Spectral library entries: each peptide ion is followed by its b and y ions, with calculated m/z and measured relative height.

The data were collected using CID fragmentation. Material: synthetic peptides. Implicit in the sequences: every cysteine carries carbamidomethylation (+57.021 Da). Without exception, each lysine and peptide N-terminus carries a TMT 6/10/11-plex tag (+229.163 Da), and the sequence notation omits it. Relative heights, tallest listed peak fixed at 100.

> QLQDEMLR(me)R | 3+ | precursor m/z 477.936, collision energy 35
#1 1087.566[3] = b7
#2 974.481[3] = b6
#3 843.441[10] = b5
#4 718.403[2] = y5
#5 714.398[51] = b4
#6 629.345[22] = b8(2+)
#7 599.371[8] = b3
#8 589.360[2] = y4
#9 537.790[4] = y8(2+)
#10 471.313[14] = b2
#11 458.320[6] = y3
#12 417.219[3] = y6(2+)
#13 359.705[100] = y5(2+)
#14 358.229[12] = b1
#15 345.236[2] = y2
#16 295.184[24] = y4(2+)
#17 229.664[1] = y3(2+)
#18 175.119[10] = y1

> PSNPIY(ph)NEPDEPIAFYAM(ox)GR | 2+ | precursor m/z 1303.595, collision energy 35
#1 1993.915[7] = b15
#2 1981.840[4] = y16
#3 1868.756[5] = y15
#4 1846.846[9] = b14
#5 1775.809[14] = b13
#6 1662.725[4] = b12
#7 1625.726[8] = y14
#8 1565.672[37] = b11
#9 1511.683[8] = y13
#10 1436.630[100] = b10
#11 1382.641[55] = y12
#12 1321.603[4] = b9
#13 1285.588[58] = y11
#14 1224.550[91] = b8
#15 1170.561[93] = y10
#16 1140.488[4] = y19(2+)
#17 1096.972[11] = y18(2+)
#18 1095.507[21] = b7
#19 1041.519[43] = y9
#20 1039.950[2] = y17(2+)
#21 991.424[3] = y16(2+)
#22 981.464[23] = b6
#23 944.466[4] = y8
#24 831.382[16] = y7
#25 813.367[3] = y14(2+)
#26 760.345[8] = y6
#27 738.435[15] = b5
#28 691.824[2] = y12(2+)
#29 625.351[5] = b4
#30 613.276[6] = y5
#31 528.298[26] = b3
#32 450.213[2] = y4
#33 414.255[4] = b2

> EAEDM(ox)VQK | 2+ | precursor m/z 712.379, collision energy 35
#1 1065.545[23] = y7
#2 1048.482[14] = b7
#3 994.508[6] = y6
#4 920.423[20] = b6
#5 865.465[16] = y5
#6 821.355[13] = b5
#7 750.438[61] = y4
#8 674.319[100] = b4
#9 603.403[13] = y3
#10 559.292[24] = b3
#11 533.276[6] = y7(2+)
#12 504.334[39] = y2
#13 433.236[2] = y5(2+)
#14 430.250[17] = b2
#15 376.276[26] = y1
#16 375.723[4] = y4(2+)
#17 359.213[34] = b1

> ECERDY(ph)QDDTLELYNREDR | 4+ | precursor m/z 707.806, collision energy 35
#1 1094.522[1] = y8
#2 1070.443[2] = b14(2+)
#3 1012.915[6] = y15(2+)
#4 988.911[11] = b13(2+)
#5 965.480[2] = y7
#6 955.402[10] = y14(2+)
#7 932.369[47] = b12(2+)
#8 919.414[4] = b5
#9 885.369[100] = b18(3+)
#10 867.848[6] = b11(2+)
#11 847.026[83] = b17(3+)
#12 833.887[3] = y13(2+)
#13 824.004[3] = y18(3+)
#14 811.306[13] = b10(2+)
#15 804.387[12] = b4
#16 769.858[15] = y12(2+)
#17 760.782[69] = b9(2+)
#18 727.646[10] = y16(3+)
#19 712.344[9] = y11(2+)
#20 689.333[17] = y5
#21 675.613[24] = y15(3+)
#22 654.831[77] = y10(2+)
#23 648.286[13] = b3
#24 645.755[12] = b7(2+)
#25 637.270[3] = y14(3+)
#26 604.307[5] = y9(2+)
#27 581.726[6] = b6(2+)
#28 575.290[1] = y4
#29 556.260[1] = y13(3+)
#30 547.765[4] = y8(2+)
#31 519.243[5] = b2
#32 483.244[45] = y7(2+)
#33 475.232[2] = y11(3+)
#34 460.211[19] = b5(2+)
#35 426.702[3] = y6(2+)
#36 419.188[3] = y3
#37 403.207[3] = y9(3+)
#38 402.697[6] = b4(2+)
#39 359.213[8] = b1
#40 345.170[2] = y5(2+)
#41 290.146[20] = y2
#42 230.449[3] = y5(3+)